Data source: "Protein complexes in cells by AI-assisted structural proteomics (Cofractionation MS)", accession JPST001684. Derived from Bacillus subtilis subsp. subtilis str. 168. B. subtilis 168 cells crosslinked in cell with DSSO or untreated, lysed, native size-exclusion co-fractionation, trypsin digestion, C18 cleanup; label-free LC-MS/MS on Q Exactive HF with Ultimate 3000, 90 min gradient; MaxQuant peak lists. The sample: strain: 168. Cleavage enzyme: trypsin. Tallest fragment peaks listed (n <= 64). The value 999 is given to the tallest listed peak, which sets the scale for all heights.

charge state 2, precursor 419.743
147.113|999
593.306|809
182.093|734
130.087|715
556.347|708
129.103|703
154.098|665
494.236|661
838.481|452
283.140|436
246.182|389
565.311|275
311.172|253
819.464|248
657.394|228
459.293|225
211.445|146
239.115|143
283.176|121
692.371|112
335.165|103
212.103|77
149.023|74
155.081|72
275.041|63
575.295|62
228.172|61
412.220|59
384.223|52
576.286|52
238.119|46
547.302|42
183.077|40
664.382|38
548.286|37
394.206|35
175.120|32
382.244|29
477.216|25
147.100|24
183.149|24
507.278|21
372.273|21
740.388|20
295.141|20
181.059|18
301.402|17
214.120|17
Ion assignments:
129.10: y1-H2O
130.09: y1-NH3
147.11: y1
155.08: AT[Dehydrated] internal
182.09: b2-H2O
183.08: b2-NH3
212.10: PGG internal
214.12: GGV internal
228.17: y2-H2O
238.12: T[Dehydrated]PG internal
246.18: y2
283.14: b3
295.14: T[Dehydrated]PGG internal
311.17: PGGV internal
459.29: y5
494.24: b6
556.35: y6
565.31: a7
575.30: b7-H2O
593.31: b7
664.38: a8
692.37: b8
838.48: parent
Suggested sequence: QAT[Dehydrated]PGGVVK
Match confidence: 25%
Other contenders: something unlisted (75%)
Measured neutral mass: 837.471 Da